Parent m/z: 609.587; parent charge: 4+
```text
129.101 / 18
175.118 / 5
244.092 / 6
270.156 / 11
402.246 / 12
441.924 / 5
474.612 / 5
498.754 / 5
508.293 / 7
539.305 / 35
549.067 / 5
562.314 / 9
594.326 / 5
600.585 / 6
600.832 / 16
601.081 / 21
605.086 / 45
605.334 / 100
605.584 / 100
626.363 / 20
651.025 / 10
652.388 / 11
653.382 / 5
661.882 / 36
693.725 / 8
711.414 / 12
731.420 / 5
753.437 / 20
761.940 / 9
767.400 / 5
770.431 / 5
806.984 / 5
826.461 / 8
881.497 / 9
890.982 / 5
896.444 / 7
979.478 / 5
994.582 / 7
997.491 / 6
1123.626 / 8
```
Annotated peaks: 175.12 y1, 244.09 b2, 270.16 y4++, 402.25 y3, 474.61 y12+++, 498.75 b9-H2O++, 508.29 y13+++, 539.31 y4, 562.31 y9++, 594.33 y15+++, 605.09 prec-H2O++++, 605.33 prec-NH3++++, 605.58 prec-NH3++++ M+1, 626.36 y10++, 651.03 y17+++, 652.39 y5, 661.88 y11++, 693.73 y18+++, 711.41 y12++, 731.42 y19+++, 753.44 y6, 761.94 y13++, 767.40 b7-NH3, 826.46 y14++, 881.50 y7, 890.98 y15++, 896.44 b8-NH3, 994.58 y8, 997.49 b9-NH3, 1123.63 y9
Possible identities:
  QDLKGLEETVAKELQTLHNLR - very strong
Intensity explained: 85%
Cleavages seen: 17 of 20
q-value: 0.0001
From protein: Kinesin-1 heavy chain (KIF5B, P33176)
Residues: 780-800
Species: Homo sapiens
Neutral mass: 2434.319 Da
Order not shown by the fragments: Q1-D2, G5-L6, N19-L20

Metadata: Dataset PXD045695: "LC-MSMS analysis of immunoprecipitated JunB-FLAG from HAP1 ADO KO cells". The analysed material came from Homo sapiens. The study asks whether N-terminal cysteine proteins are acetylated by NatA or oxidised by the oxygen-sensing enzyme ADO. Here, FLAG-tagged JunB was immunoprecipitated from ADO knockout HAP1 cells treated with control siRNA or siRNA against NAA10 or NAA20, with two biological replicates each. The JunB N-terminal acetylation status was then determined by LC-MS/MS. Sample details: strain: HAP1; material: cells; genotype: ADO knockout, transfected with JUNB-FLAG plasmid; health: chronic myelogenous leukemia derived cell line; treatment: non-targeting control siRNA; dose: 25 nM siRNA; medium: IMDM; extract: JUNB-FLAG immunoprecipitation (Flag-Trap), Arg-C digest. Acquired on Orbitrap Eclipse with HCD.